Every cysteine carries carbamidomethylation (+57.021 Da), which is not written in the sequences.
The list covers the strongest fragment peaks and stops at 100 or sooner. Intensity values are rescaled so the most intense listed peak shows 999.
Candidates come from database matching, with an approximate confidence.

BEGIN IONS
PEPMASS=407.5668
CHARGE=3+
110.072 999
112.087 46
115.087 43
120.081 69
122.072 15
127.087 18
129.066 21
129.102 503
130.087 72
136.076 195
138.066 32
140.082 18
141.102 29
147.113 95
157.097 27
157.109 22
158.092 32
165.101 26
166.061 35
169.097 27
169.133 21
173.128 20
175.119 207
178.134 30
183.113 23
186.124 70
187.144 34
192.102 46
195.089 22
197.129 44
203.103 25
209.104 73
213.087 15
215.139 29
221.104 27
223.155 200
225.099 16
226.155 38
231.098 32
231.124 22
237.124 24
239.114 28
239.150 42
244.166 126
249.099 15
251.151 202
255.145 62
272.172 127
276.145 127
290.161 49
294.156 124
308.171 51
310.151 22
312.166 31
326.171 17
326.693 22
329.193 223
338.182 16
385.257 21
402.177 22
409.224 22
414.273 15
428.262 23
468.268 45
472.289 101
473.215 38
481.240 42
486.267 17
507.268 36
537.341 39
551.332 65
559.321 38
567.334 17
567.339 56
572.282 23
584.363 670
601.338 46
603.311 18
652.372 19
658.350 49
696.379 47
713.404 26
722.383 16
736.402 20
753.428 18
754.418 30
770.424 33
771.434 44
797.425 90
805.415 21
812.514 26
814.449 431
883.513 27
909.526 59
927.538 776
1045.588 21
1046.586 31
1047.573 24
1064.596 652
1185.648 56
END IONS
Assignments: y1 (175.12), y6 (713.40), y7 (814.45), y8 (927.54), y9 (1064.60), b2 (157.10), b3 (294.16), y1-H2O (157.11), y1-NH3 (158.09), y6-NH3 (696.38), y7-NH3 (797.43), y8-H2O (909.53), y9-NH3 (1047.57), b3-H2O (276.15), a2 (129.10), int(IT-CO) (187.14), int(IT-H2O) (197.13), int(IT) (215.14), int(HI-CO) (223.16), int(HI) (251.15), immonium H (110.07), immonium R-NH3 (112.09)
Candidate peptides: {"GVHITPRIDGR": "almost certain"}
Error: +0.0 ppm
Explained intensity: 55%
Bond coverage: 5 of 10
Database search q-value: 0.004
Measured neutral mass: 1219.679 Da

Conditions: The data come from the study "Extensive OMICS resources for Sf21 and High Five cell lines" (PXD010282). Species in the dataset: Spodoptera frugiperda and Trichoplusia ni. Digest: trypsin. Multiply charged fragments may be listed at their singly charged m/z, since the data were charge-deconvoluted.